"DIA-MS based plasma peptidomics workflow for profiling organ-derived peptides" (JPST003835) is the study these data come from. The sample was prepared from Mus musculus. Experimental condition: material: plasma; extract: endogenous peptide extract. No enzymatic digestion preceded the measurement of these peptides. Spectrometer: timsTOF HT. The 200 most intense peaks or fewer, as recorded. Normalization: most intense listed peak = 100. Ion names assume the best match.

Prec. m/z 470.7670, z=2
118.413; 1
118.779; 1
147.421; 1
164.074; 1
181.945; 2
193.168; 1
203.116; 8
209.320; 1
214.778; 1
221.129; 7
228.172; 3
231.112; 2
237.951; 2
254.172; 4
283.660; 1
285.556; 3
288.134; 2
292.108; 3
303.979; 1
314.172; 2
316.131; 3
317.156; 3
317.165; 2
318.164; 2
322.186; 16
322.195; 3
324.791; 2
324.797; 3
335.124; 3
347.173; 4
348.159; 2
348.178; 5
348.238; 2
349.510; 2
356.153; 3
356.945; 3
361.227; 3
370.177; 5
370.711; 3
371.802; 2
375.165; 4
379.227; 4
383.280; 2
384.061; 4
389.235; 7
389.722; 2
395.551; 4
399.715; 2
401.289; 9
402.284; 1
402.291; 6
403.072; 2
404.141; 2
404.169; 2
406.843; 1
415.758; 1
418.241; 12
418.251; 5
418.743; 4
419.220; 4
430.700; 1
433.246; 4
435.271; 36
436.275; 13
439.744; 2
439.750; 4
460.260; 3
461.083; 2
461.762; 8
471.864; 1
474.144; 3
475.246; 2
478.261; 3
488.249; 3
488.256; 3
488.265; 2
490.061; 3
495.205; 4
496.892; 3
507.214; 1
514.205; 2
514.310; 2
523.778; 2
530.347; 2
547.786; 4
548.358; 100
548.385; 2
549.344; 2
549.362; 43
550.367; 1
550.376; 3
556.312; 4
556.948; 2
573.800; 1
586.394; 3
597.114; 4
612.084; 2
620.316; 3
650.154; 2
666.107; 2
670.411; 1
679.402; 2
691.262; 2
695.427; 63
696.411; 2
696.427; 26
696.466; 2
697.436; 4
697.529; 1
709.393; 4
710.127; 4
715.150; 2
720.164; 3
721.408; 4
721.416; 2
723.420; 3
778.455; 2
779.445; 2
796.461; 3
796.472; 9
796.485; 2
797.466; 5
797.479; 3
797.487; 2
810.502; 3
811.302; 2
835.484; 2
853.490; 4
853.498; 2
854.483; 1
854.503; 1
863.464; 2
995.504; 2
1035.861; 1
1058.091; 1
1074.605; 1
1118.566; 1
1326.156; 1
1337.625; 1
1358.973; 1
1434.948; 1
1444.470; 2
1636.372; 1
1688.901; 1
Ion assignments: 548.358 is y4; 695.427 is y5; 549.362 is y4 isotope; 435.271 is y3; 696.427 is y5 isotope; 322.186 is y2; 436.275 is y3 isotope; 418.241 is y3-NH3; 796.472 is y6; 461.762 is p-H2O++; 853.490 is y7; 697.436 is y5 2nd isotope; 379.227 is b7-H2O++; 375.165 is b4-H2O; 488.249 is b5-H2O; 797.479 is y6 isotope; 530.347 is y4-H2O; 778.455 is y6-H2O; 835.484 is y7-H2O; 779.445 is y6-NH3; 550.367 is y4 2nd isotope
Putative peptide: SGTFLLRF
Estimated confidence: secure, 99%
Also possible: nothing close
Molecular formula: C45H69N11O11
Precursor error: +1.7 ppm
Matched intensity: 53%
Taxon: Mus musculus
Observed mass: 939.519 Da
Residues whose order the peaks leave open: R7-F8